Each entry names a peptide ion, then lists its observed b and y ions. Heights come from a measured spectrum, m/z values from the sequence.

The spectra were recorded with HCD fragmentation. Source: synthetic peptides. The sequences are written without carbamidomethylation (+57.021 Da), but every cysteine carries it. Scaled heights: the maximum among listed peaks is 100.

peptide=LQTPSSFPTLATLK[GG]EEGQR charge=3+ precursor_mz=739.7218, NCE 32
175.119 = 12% y1; 242.150 = 100% b2; 245.124 = 4% y4(2+); 303.178 = 3% y2; 343.198 = 37% b3; 360.199 = 21% y3; 430.715 = 8% y6(2+); 487.257 = 7% y7(2+);
489.242 = 21% y4; 537.781 = 7% y8(2+); 573.299 = 5% y9(2+); 618.284 = 45% y5; 629.841 = 4% y10(2+); 728.891 = 36% y12(2+); 761.383 = 5% b7; 802.426 = 10% y13(2+);
860.422 = 56% y6; 889.458 = 4% y15(2+); 929.483 = 8% b16(2+); 937.984 = 31% y16(2+); 973.506 = 32% y7; 988.508 = 14% y17(2+); 1074.554 = 55% y8; 1145.591 = 51% y9;
1258.675 = 13% y10; 1359.723 = 12% y11; 1456.775 = 91% y12; 1603.844 = 4% y13; 1690.876 = 3% y14; 1777.908 = 4% y15

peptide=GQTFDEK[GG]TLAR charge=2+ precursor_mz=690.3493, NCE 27
175.119 = 17% y1; 186.087 = 58% b2; 246.156 = 23% y2; 287.135 = 32% b3; 359.240 = 17% y3; 460.288 = 31% y4; 473.751 = 7% y7(2+); 547.285 = 18% y8(2+);
549.230 = 3% b5; 597.809 = 62% y9(2+); 661.839 = 14% y10(2+); 678.273 = 4% b6; 702.426 = 28% y5; 831.468 = 35% y6; 920.411 = 7% b7; 946.495 = 100% y7;
1093.564 = 82% y8; 1134.543 = 5% b9; 1194.611 = 86% y9; 1205.580 = 5% b10

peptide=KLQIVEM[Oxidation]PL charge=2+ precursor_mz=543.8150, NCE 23
229.155 = 100% y2; 242.186 = 2% b2; 356.224 = 1% b6(2+); 370.245 = 5% b3; 376.190 = 8% y3; 429.741 = 19% b7(2+); 478.268 = 4% b8(2+); 483.329 = 9% b4;
505.233 = 6% y4; 582.397 = 13% b5; 604.301 = 4% y5; 711.440 = 13% b6; 717.385 = 2% y6; 858.475 = 87% b7

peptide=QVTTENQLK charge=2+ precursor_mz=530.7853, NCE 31
147.113 = 40% y1; 228.134 = 17% b2; 260.197 = 21% y2; 366.698 = 8% y6(2+); 388.255 = 4% y3; 417.222 = 14% y7(2+); 502.298 = 33% y4; 631.341 = 41% y5;
732.389 = 42% y6; 801.374 = 3% b7; 833.436 = 100% y7; 932.505 = 8% y8

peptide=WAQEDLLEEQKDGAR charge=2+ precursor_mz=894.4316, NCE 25
175.119 = 10% y1; 246.156 = 2% y2; 258.124 = 11% b2; 303.178 = 57% y3; 386.182 = 19% b3; 418.204 = 22% y4; 515.225 = 14% b4; 546.299 = 15% y5;
579.809 = 4% y10(2+); 630.252 = 22% b5; 637.323 = 6% y11(2+); 674.358 = 23% y6; 701.844 = 12% y12(2+); 743.336 = 15% b6; 765.873 = 100% y13(2+); 801.392 = 56% y14(2+);
803.401 = 38% y7; 807.376 = 2% b14(2+); 856.420 = 14% b7; 932.443 = 69% y8; 985.463 = 10% b8; 1045.527 = 58% y9; 1114.505 = 6% b9; 1158.611 = 37% y10;
1242.564 = 3% b10; 1273.638 = 39% y11; 1370.659 = 4% b11; 1402.681 = 33% y12; 1485.686 = 25% b12; 1530.740 = 11% y13; 1601.777 = 3% y14; 1613.744 = 4% b14

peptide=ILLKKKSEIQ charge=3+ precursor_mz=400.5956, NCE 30
147.076 = 100% y1; 227.175 = 64% b2; 260.160 = 8% y2; 430.764 = 22% y7(2+); 470.813 = 60% b8(2+); 487.306 = 46% y8(2+); 527.355 = 35% b9(2+); 543.848 = 61% y9(2+);
604.330 = 6% y5; 732.425 = 19% y6; 860.520 = 11% y7; 940.619 = 15% b8

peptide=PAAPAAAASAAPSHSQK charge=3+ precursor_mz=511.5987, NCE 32
147.113 = 4% y1; 169.097 = 34% b2; 240.134 = 35% b3; 337.187 = 4% b4; 342.177 = 29% y6(2+); 362.203 = 9% y3; 377.696 = 12% y7(2+); 408.224 = 10% b5;
413.214 = 2% y8(2+); 456.730 = 7% y9(2+); 479.261 = 35% b6; 492.249 = 3% y10(2+); 499.262 = 8% y4; 550.298 = 38% b7; 563.286 = 2% y12(2+); 586.294 = 10% y5;
621.336 = 12% b8; 647.331 = 21% y14(2+); 682.849 = 7% y15(2+); 683.347 = 100% y6; 708.367 = 5% b9; 718.368 = 3% y16(2+); 754.384 = 31% y7; 779.405 = 5% b10;
825.421 = 22% y8; 912.453 = 30% y9; 983.490 = 14% y10; 1054.528 = 6% y11; 1125.565 = 3% y12; 1196.602 = 3% y13